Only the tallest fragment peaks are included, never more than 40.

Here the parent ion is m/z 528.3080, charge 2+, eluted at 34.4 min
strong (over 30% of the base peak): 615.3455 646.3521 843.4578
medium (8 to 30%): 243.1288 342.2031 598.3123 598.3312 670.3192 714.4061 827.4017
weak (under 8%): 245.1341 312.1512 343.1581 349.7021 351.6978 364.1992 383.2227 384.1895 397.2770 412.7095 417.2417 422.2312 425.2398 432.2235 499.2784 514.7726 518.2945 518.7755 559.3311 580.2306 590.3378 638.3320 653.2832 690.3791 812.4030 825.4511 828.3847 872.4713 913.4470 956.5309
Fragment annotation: y3 +LER 417.2417, y4 +T 518.2945, y5 +P 615.3455, y6 +V 714.4061, y7 +Q(deam) 843.4578, y7^2 422.2312, y8 +L 956.5309, b3 +VLQ(deam) 342.2031, y5-17 598.3123, y7-18 825.4511
Top hit: VLQ(deam)VPTLER (confidence 99%)
Modified residues: deamidation on Q3
Matched intensity: 52%
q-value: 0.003
Organism: Caulobacter vibrioides
Precursor neutral mass: 1054.601 Da

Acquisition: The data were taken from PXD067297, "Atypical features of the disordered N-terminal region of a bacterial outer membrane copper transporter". Material from Caulobacter vibrioides NA1000 was analysed. Conditions of this sample: strain: NA1000; medium: PYE. Digestion was done with trypsin. Spectra were acquired on timsTOF Pro.